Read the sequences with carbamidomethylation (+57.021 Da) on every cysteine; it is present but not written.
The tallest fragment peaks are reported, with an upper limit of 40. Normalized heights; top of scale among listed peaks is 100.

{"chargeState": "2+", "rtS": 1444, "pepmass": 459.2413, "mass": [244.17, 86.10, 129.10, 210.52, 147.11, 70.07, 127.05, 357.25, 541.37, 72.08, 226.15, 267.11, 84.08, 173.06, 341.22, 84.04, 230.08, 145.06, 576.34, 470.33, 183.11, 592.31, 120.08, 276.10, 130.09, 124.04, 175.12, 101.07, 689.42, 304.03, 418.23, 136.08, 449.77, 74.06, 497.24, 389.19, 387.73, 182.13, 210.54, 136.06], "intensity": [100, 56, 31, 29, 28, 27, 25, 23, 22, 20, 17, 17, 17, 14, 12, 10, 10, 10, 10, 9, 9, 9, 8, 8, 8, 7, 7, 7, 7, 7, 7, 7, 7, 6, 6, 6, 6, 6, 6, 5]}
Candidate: GDGM(+15.99)ALLPK - confident, 99%
Molecular formula: C39H68N10O13S; Source protein: Brf1p family coiled coil protein (TGME49_232440, A0A125YMJ4); Protein positions: 345-353; Organism: Toxoplasma gondii; Neutral mass: 916.468 Da
Peak assignments: 244.17 -> y2+ | 86.10 -> imm(L/I) | 129.10 -> y1-H2O+ | 147.11 -> y1+ | 70.07 -> imm(P) | 357.25 -> y3+ | 541.37 -> y5+ | 226.15 -> y2-H2O+ | 84.08 -> imm(K-NH3) | 173.06 -> b2+ | 230.08 -> b3+ | 145.06 -> a2+ | 470.33 -> y4+ | 276.10 -> internal GM(+15.99)A | 130.09 -> y1-NH3+ | 497.24 -> b6-CH4SO+ | 389.19 -> internal GM(+15.99)AL

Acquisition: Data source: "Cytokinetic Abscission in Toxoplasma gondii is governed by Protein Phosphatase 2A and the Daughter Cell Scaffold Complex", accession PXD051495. The origin of the sample is Toxoplasma gondii. Peptides were produced with trypsin as the protease. What were the spectra measured on? Q Exactive HF.